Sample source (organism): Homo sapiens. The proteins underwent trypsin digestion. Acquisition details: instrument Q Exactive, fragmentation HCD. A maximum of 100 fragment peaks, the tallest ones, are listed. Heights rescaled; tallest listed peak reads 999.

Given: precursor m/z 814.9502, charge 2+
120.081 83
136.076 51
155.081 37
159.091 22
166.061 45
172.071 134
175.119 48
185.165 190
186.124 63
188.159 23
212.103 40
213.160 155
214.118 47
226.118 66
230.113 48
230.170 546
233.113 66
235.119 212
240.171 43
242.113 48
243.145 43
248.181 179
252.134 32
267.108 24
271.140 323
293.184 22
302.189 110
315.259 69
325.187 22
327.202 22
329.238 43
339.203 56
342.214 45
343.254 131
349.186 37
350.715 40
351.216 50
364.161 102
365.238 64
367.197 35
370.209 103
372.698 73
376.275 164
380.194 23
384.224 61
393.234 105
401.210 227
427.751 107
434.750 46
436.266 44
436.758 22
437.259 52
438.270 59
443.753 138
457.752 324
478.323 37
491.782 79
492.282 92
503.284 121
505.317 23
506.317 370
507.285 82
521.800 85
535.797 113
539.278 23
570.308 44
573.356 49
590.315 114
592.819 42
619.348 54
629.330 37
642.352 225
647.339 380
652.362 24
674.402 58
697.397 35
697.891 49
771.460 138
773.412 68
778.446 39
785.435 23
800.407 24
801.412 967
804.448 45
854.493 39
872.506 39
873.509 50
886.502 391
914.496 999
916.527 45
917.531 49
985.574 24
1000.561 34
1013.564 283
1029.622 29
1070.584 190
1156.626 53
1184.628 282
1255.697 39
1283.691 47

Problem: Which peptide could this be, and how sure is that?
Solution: [+229.1629]-LC[+57.0215]SGPGIVGNVLVD
Est. probability: 0.99

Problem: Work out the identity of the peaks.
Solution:
y2: 233.113
b1: 343.254
b2: 503.284
b3: 590.315
b4: 647.339
b6: 801.412
b7: 914.496
b8: 1013.564
b9: 1070.584
b10: 1184.628
b11: 1283.691
b4-H2O: 629.330
a1: 315.259
a6: 773.412
a7: 886.502
a8: 985.574
a10: 1156.626
a11: 1255.697
internal GPG: 212.103
internal SGP: 242.113
internal VGN: 271.140
internal GPGI: 325.187
internal NVL: 327.202
internal VGNV: 370.209
internal IVGN: 384.224
whole tag: 230.170

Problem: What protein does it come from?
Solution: Mannose-1-phosphate guanylyltransferase catalytic subunit beta (GMPPB, Q9Y5P6), residues 244 to 257.

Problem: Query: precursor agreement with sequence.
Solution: Error in ppm: +3.2 (calculated m/z 814.9476).

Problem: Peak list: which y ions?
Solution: y2.

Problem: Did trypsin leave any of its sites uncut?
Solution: No, none.